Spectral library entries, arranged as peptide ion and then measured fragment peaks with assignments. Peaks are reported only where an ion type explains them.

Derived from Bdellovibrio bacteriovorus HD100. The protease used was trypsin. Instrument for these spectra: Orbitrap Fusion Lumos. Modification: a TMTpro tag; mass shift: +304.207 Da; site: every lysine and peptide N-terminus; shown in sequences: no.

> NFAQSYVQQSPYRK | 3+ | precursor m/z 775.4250
305.215: 831 <tag ion> | 419.257: 891 <b1> | 425.759: 366 <y4-NH3^2> | 451.319: 856 <y1> | 477.793: 255 <y5^2>
566.325: 999 <b2> | 609.368: 309 <a3> | 637.360: 706 <b3> | 765.419: 475 <b4> | 769.751: 805 <prec-NH3^3>
850.512: 566 <y4-NH3> | 852.451: 359 <b5> | 867.532: 620 <y4> | 879.981: 390 <y12^2> | 954.568: 319 <y5>
998.497: 367 <b6-NH3> | 1114.590: 451 <b7> | 1210.691: 755 <y7> | 1309.761: 566 <y8>
Confidence in the match: near certain, 99%